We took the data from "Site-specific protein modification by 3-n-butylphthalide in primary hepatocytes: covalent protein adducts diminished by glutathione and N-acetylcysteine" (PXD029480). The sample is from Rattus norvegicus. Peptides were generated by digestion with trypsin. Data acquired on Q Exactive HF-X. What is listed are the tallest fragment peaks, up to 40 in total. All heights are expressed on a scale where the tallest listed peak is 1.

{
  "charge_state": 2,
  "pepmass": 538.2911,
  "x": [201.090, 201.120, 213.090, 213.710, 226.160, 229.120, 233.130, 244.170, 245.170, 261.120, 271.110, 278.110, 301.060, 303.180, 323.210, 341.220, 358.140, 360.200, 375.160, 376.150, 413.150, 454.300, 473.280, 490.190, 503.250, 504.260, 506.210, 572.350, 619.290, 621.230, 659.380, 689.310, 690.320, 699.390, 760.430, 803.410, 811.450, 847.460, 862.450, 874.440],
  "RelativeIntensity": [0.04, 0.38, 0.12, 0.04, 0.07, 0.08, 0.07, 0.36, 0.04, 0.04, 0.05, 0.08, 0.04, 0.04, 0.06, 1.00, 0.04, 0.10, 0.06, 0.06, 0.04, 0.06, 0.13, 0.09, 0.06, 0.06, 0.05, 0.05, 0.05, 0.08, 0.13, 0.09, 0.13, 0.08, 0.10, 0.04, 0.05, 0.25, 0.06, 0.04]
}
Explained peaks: 303.180: y2+, 360.200: y3+, 473.280: y4+, 572.350: y5+, 659.380: y6+, 760.430: y7+, 847.460: y8+, 229.120: b2+, 201.120: a2+
Assignment: DLSTSVLGQR (confident)
PTMs: none | Calculated monoisotopic mass: 1074.5669 Da | Precursor mass error: +0.7 ppm | Matched intensity: 29% | Backbone bonds with an ion: 7 of 9 | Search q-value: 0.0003 | From protein: 2-Hydroxyacid oxidase 1 (Hao1, B0BNF9) | Species: Rattus norvegicus | Peptide ends: one end was not made by the enzyme